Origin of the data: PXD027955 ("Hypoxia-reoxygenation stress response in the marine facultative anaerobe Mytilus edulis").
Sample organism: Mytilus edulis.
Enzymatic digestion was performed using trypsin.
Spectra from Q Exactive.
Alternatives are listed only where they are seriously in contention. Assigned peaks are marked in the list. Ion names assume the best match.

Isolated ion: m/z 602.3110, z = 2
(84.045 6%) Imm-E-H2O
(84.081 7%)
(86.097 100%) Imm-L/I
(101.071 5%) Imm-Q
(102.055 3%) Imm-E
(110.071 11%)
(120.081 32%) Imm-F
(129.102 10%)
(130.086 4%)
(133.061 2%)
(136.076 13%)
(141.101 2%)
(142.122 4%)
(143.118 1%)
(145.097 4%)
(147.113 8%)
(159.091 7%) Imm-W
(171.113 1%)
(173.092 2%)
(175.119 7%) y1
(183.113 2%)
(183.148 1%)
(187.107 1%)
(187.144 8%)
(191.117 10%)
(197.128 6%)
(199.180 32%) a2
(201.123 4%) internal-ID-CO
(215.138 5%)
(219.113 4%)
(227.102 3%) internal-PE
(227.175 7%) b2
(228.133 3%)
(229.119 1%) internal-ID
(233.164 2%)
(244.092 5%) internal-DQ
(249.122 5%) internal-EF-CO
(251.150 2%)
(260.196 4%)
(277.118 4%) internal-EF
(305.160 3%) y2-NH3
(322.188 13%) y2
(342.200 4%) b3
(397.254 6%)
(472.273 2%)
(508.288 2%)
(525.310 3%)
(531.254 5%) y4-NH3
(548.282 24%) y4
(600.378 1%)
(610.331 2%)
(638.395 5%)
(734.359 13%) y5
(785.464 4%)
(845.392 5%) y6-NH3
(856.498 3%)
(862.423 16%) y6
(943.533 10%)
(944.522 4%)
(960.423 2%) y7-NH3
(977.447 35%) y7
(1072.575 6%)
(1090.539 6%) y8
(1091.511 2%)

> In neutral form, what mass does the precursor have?
1202.607 Da, obtained as 2 × (m/z − 1.00728).

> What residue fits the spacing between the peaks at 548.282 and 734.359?
Spacing 186.077 -> tryptophan (W), residue mass 186.079.

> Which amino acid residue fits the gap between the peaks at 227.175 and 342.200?
Delta = 115.025; match: aspartate (D) (residue mass 115.027).

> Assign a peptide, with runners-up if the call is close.
IIDQWPEFR (confidence 99%)

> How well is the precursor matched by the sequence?
theoretical_mz=602.3115; error=-0.8 ppm.

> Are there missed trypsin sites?
The peptide contains none.

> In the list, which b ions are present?
b2 and b3.

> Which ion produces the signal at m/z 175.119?
Assignment for m/z 175.119: y1, i.e. the last residue (R), charge 1+.